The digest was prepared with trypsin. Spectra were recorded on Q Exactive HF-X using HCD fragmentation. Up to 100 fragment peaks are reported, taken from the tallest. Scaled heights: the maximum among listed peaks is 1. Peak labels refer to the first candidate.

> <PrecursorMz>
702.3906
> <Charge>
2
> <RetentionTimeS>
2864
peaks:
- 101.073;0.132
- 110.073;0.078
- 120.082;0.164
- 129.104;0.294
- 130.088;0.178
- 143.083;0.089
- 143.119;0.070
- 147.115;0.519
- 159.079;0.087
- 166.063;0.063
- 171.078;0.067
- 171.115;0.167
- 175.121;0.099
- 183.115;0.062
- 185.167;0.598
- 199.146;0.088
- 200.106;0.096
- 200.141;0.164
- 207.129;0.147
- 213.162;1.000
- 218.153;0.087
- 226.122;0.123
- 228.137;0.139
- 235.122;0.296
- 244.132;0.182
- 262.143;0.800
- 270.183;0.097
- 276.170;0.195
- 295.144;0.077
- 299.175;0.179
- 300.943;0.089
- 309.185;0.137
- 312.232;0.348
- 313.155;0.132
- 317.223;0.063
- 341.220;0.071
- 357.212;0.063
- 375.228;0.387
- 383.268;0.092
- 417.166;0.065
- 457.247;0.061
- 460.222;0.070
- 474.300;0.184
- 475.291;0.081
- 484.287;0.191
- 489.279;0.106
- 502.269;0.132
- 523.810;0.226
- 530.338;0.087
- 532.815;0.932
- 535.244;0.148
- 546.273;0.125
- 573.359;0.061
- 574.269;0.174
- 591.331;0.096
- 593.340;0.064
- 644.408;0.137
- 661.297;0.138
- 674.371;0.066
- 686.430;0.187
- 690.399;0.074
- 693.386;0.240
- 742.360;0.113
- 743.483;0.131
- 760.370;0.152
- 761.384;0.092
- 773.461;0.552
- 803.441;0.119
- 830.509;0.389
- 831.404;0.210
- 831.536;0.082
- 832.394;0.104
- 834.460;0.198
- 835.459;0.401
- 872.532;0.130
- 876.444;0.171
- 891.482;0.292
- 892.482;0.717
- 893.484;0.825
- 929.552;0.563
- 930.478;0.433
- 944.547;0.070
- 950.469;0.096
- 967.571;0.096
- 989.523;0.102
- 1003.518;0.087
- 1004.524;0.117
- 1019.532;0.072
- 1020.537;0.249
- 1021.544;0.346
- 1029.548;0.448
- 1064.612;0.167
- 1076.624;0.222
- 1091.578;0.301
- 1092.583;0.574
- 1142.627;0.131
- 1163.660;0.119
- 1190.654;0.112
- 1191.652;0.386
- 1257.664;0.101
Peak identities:
  147.115 y1+ +K
  262.143 y2+ +D
  375.228 y3+ +I
  474.300 y4+ +V
  573.359 y5+ +V
  644.408 y6+ +A
  743.483 y7+ +V
  830.509 y8+ +S
  967.571 y9+ +H
  484.287 y9++
  1064.612 y10+ +P
  532.815 y10++
  574.269 b5+
  661.297 b6+ +S
  760.370 b7+ +V
  831.404 b8+ +A
  930.478 b9+ +V
  1029.548 b10+ +V
  1142.627 b11+ +I
  1257.664 b12+ +D
  129.104 y1-H2O+
  130.088 y1-NH3+
  244.132 y2-H2O+
  357.212 y3-H2O+
  523.810 y10-H2O++
  742.360 b7-H2O+
  546.273 a5+
  693.386 precursor-H2O++
  270.183 internal VAV
  591.331 internal PHSVAV
  101.073 imm(Q)
  110.073 imm(H)
Call: (pyro)-QEVPHSVAVVIDK (prob. 0.99)
Modifications: cyclisation to pyroglutamate on the N-terminus | Calculated mass: 1402.7456 Da | Share of listed intensity explained: 36% | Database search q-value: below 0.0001 | Measured neutral mass: 1402.767 Da | Order taken from the database: Q1-V3
Likely also present: IVVAQGPGSFTGLR/2 at m/z 701.41, with y1+ 175.121, b2+ 213.162, b3+ 312.232, b4+ 383.268, y8+ 834.460, y9+ 891.482, y10+ 1019.532